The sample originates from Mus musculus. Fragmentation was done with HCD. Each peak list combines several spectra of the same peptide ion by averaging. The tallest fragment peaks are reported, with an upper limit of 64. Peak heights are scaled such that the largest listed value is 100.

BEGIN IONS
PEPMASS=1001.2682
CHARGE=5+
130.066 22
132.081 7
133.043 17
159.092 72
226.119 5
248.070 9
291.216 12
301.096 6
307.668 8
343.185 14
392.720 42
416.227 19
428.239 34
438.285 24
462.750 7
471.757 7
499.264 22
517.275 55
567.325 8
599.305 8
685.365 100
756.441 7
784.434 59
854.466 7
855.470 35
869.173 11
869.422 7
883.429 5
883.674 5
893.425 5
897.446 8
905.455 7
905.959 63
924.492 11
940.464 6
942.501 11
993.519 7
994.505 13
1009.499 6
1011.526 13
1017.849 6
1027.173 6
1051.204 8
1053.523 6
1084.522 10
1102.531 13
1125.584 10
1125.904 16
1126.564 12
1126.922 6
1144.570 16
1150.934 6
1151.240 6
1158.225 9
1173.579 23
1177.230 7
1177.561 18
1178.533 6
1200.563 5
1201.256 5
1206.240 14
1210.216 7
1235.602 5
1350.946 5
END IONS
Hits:
* [+144.1021]-AAETPAVASC[+57.0215]WSGPQVS[+79.9663]PEHK[+144.1021]ELSHS[+79.9663]PPRENSFESSLEFK[+144.1021], 50%
* [+144.1021]-AAETPAVASC[+57.0215]WS[+79.9663]GPQVSPEHK[+144.1021]ELSHS[+79.9663]PPRENSFESSLEFK[+144.1021], 15%
* [+144.1021]-AAETPAVASC[+57.0215]WSGPQVSPEHK[+144.1021]ELS[+79.9663]HS[+79.9663]PPRENSFESSLEFK[+144.1021], 10%
* [+144.1021]-AAETPAVASC[+57.0215]WSGPQVS[+79.9663]PEHK[+144.1021]ELS[+79.9663]HSPPRENSFESSLEFK[+144.1021], 5%
Same sequence; the site is what is uncertain.
Matched peaks, assuming the first: 133.043 -> imm. C(cam) | 159.092 -> imm. W | 226.119 -> int PQ | 248.070 -> int SC[+57.0215] | 291.216 -> y1 | 416.227 -> b3 | 438.285 -> y2 | 499.264 -> b4-H2O | 517.275 -> b4 | 567.325 -> y3 | 685.365 -> b6 | 756.441 -> a7 | 784.434 -> b7 | 855.470 -> b8 | 897.446 -> y14-NH3^2 | 905.959 -> y14^2 | 924.492 -> b9-H2O | 940.464 -> y15-H3PO4^2 | 942.501 -> b9 | 1027.173 -> y23^3 | 1084.522 -> b10-H2O | 1102.531 -> b10 | 1173.579 -> y19-H3PO4^2